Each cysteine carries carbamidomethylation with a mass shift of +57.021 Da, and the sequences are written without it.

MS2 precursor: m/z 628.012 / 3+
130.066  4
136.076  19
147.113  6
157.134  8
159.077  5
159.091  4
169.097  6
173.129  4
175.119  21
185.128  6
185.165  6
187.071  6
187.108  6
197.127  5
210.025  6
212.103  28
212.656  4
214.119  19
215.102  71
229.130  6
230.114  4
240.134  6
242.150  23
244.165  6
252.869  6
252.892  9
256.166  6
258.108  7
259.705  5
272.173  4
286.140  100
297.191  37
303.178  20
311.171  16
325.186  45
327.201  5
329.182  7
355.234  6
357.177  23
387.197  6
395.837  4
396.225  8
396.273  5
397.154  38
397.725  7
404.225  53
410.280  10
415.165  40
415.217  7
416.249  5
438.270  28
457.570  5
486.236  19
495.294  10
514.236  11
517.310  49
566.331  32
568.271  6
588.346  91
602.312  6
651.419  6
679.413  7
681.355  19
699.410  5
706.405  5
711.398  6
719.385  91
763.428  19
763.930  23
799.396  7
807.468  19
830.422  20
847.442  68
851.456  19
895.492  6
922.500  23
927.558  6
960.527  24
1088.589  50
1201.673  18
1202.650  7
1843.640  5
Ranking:
1) VDAAPGGILGALQMALTQR: confident
Modified residues: none | Formula: C81H140N24O25S | Calculated mass: 1881.0142 Da | Explained intensity: 70% | Precursor neutral mass: 1881.014 Da | Order not shown by the fragments: V1-D2, P5-G7
Fragment annotation:
* 175.119 = y1
* 303.178 = y2
* 404.225 = y3
* 517.310 = y4
* 588.346 = y5
* 719.385 = y6
* 847.442 = y7
* 960.527 = y8
* 1088.589 = y10
* 1201.673 = y11
* 763.428 = y15 2+
* 215.102 = b2
* 286.140 = b3
* 357.177 = b4
* 568.271 = b7
* 681.355 = b8
* 851.456 = b10
* 922.500 = b11
* 387.197 = y3-NH3
* 830.422 = y7-NH3
* 415.217 = y7-H2O 2+
* 187.108 = a2
* 329.182 = a4
* 157.134 = internal AL-CO
* 159.077 = internal DA-CO
* 169.097 = internal AP
* 185.128 = internal AL
* 187.071 = internal DA
* 212.103 = internal PGG
* 230.114 = internal TQ
* 240.134 = internal AAP
* 242.150 = internal LQ
* 258.108 = internal DAA
* 325.186 = internal PGGI
* 355.234 = internal ILGA
* 438.270 = internal PGGIL
* 495.294 = internal PGGILG
* 763.930 = y15 2+ isotope

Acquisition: Species: Nematostella vectensis. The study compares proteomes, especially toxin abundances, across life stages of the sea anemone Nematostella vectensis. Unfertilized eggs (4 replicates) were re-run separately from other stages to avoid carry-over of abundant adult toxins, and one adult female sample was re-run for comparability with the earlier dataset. For digestion, trypsin was used. The instrument in this experiment was Q Exactive; ions were fragmented by HCD.